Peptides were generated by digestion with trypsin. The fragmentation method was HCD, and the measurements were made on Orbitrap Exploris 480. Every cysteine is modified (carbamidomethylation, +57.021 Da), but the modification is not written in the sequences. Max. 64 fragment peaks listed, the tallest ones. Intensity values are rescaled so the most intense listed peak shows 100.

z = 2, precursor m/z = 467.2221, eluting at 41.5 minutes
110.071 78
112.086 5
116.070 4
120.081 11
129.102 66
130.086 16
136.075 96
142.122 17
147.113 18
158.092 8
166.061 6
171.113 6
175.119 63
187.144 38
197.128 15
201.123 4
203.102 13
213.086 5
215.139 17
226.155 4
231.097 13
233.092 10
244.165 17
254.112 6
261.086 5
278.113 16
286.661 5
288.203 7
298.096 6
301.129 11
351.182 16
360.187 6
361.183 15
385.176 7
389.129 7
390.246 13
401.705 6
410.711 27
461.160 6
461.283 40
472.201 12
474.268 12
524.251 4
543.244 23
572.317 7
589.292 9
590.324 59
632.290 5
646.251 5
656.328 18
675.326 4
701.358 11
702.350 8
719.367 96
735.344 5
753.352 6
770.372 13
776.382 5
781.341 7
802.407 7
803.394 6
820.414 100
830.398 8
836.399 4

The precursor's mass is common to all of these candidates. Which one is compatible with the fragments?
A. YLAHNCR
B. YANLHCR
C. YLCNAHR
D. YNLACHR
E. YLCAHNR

YNLACHR, choice D.

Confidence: 99%
Labelled peaks:
110.07 → H immonium
112.09 → R-NH3 immonium
136.08 → Y immonium
158.09 → y1-NH3
175.12 → y1
261.09 → b2-NH3
278.11 → b2
543.24 → y4
656.33 → y5
753.35 → y6-NH3
770.37 → y6